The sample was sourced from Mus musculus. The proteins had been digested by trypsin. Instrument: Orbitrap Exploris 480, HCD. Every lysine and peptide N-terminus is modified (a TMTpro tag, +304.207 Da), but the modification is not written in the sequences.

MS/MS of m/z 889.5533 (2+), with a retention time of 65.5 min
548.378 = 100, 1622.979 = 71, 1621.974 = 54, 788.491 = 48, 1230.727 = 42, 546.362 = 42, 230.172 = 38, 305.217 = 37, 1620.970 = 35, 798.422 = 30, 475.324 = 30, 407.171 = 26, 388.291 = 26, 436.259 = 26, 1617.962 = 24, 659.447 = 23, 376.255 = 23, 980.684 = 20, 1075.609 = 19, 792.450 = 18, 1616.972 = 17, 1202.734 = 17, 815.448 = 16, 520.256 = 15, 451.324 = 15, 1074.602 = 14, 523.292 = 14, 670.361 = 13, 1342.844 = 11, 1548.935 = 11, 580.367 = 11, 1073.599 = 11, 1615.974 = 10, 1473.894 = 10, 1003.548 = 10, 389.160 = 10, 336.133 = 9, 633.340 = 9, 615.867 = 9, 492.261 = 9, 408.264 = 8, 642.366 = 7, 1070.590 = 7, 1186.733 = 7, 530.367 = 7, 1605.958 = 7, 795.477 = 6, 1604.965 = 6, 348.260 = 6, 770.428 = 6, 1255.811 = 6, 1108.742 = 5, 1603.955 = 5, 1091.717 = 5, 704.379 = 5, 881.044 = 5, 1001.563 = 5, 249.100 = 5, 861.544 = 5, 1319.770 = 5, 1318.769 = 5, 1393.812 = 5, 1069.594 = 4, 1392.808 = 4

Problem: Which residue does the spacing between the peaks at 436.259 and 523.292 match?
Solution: Subtraction gives 87.033, which matches the residue mass of serine (S) (87.032).

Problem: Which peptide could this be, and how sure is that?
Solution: MSFQKPK [confident]

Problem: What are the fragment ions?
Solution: y2 548.378; b5 1230.727; y4-NH3^2 546.362; cleaved tag 305.217; b4 798.422; b1 436.259; y3 980.684; a5 1202.734; y1 451.324; b2 523.292; b3 670.361; y6 1342.844; b5^2 615.867; a1 408.264; a3 642.366; y2-H2O 530.367; int(SFQK) 795.477; a4 770.428; y5 1255.811; y4 1108.742; y4-NH3 1091.717; p-NH3^2 881.044

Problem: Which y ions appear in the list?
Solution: y1, y2, y3, y4, y5 and y6.